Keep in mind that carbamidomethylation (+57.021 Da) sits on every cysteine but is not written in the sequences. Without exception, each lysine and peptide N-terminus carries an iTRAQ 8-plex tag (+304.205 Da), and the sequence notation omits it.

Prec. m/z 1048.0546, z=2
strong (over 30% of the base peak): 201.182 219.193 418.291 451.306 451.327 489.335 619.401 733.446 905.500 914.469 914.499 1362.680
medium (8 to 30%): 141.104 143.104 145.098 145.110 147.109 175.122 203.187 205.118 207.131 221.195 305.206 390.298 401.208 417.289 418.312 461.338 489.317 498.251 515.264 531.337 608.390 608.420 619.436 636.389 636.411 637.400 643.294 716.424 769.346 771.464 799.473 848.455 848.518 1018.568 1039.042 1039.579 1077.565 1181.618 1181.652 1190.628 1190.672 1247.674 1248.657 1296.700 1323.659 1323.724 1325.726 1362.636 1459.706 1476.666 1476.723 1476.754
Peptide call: LAFYDYIGN[+0.9840]NPAK
ID confidence: high
PTMs: deamidation on N9
Theoretical neutral mass: 2094.1247 Da
Error: -14.3 ppm
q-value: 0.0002
Order not shown by the fragments: P11-K13
Annotation: y3 619.401, y4 733.446, y6 905.500, y7 1018.568, y8 1181.652, b1 418.291, b2 489.335, b3 636.411, b4 799.473, b5 914.499, b6 1077.565, b7 1190.628, b8 1247.674, b9 1362.680, b10 1476.723, y4-NH3 716.424, b10-NH3 1459.706, a1 390.298, a2 461.338

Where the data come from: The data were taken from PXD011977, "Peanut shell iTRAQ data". The sample material stems from Arachis hypogaea. Recorded for this sample: run type: fraction series; material: shell; extract: high-pH reversed-phase peptide fraction; itraq channels: mixed treatment conditions. Peptides were produced with trypsin as the protease. Mass spectrometer: TripleTOF 5600.